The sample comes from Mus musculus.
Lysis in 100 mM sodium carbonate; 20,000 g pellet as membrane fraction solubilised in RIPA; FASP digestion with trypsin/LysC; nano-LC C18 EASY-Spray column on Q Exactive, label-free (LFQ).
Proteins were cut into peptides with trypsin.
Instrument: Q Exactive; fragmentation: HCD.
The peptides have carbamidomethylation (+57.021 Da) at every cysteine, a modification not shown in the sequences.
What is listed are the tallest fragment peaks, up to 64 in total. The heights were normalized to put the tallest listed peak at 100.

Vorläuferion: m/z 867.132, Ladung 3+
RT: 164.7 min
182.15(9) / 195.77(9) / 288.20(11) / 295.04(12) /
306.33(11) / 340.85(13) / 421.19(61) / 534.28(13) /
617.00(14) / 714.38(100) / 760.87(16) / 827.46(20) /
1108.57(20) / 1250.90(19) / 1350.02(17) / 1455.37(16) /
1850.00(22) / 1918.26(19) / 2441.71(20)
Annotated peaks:
m/z 288.20: y2 +LR
m/z 714.38: y6
m/z 827.46: y7 +I
m/z 421.19: b3 +ICF
m/z 534.28: b4 +I
Possible identities:
1) ICFIPGMVGPILEMTLIPEAELR, 60%
Observed mass: 2598.374 Da